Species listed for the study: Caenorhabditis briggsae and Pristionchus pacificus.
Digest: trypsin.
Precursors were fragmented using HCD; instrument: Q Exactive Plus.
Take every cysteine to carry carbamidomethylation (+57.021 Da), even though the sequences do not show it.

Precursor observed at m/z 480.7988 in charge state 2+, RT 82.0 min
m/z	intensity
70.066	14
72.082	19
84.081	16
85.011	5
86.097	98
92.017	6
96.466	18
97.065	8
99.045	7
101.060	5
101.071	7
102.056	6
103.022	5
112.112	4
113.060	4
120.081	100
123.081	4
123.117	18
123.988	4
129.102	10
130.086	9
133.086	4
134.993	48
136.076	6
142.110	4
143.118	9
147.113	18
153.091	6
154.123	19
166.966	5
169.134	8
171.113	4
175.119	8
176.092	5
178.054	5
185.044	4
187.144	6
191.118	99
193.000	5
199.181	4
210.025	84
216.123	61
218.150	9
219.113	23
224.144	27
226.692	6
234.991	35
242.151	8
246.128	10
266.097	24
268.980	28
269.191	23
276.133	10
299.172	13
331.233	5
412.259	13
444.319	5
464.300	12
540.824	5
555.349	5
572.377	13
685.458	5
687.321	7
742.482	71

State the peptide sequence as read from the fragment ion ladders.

For the precursor at m/z 480.7988 in charge state 2+, the neutral mass is 959.583 Da.

y series | from C-terminus | start H2O + H+ (19.018):
y1 147.113: +128.095 = K
y2 218.150: +71.037 = A
y3 331.233: +113.083 = L/I
y4 444.319: +113.086 = L/I
y5 572.377: +128.058 = Q
y6 685.458: +113.081 = L/I
y7 742.482: +57.024 = G
Going from the last y ion to the whole peptide (MH+): 218.11 = a gap that may be A + F (this step gives no order)

b ladder from the N-terminus, baseline proton = 1.007:
b2 219.113: +218.106 = a gap that may be A + F (this step gives no order)
b3 276.133: +57.020 = G

Reading, N- to C-terminus: [218.106]GLQLLAK (unresolved stretches are given as masses). I and L are not distinguished.

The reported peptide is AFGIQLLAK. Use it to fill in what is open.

AF weighs 218.106, for the gap of 218.106.
Calculated mass 959.580 Da; observed 959.583 Da.

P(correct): 99%
Identified fragments:
y1 +K: 147.113
y2 +A: 218.150
y3 +L: 331.233
y4 +L: 444.319
y5 +Q: 572.377
y6 +I: 685.458
y7 +G: 742.482
b2 +AF: 219.113
b3 +G: 276.133
y1-H2O: 129.102
y1-NH3: 130.086
y5-NH3: 555.349
a2: 191.118
GI-CO internal: 143.118
GI internal: 171.113
IQ internal: 242.151
GIQ internal: 299.172
GIQL internal: 412.259
imm K-NH3: 84.081
imm L/I: 86.097
imm Q: 101.071
imm F: 120.081